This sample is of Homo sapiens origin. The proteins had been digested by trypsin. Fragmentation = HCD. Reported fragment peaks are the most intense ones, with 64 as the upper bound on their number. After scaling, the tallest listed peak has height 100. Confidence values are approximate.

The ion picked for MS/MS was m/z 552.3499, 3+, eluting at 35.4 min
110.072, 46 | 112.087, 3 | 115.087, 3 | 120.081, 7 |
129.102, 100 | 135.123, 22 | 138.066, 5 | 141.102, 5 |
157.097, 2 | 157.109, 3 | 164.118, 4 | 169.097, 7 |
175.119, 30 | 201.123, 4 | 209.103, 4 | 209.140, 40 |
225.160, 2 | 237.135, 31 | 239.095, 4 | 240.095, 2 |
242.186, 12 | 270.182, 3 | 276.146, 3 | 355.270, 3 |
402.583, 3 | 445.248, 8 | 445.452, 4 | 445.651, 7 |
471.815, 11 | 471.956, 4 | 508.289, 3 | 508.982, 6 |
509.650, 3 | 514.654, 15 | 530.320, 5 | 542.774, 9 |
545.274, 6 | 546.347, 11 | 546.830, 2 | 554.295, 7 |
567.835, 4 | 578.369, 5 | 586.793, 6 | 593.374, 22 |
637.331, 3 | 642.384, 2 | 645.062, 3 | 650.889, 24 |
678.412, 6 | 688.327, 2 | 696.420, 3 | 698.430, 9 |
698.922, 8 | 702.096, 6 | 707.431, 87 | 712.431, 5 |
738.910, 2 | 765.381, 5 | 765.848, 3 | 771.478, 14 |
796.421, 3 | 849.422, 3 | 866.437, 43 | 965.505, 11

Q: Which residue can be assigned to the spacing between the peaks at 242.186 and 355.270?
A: The difference is 113.084, which corresponds to leucine or isoleucine (L/I), residue mass 113.084.

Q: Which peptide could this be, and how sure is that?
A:
#1 LKLDKDRKKILER (0.99)

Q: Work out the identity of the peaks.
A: imm(R-NH3) (112.087) | y1-H2O (157.109) | y1 (175.119) | b2-NH3 (225.160) | b2 (242.186) | b3 (355.270) | y7++ (471.815) | y11+++ (471.956) | y12+++ (514.654) | precursor-H2O+++ (546.347) | y9++ (593.374) | y10++ (650.889) | y11-H2O++ (698.430) | y11-NH3++ (698.922) | y11++ (707.431) | y12++ (771.478)
Probably mixed in: HVTQEFVSR (2+, m/z 551.79): b2 (237.135) | y4 (508.289) | y5 (637.331) | y7 (866.437) | y8 (965.505)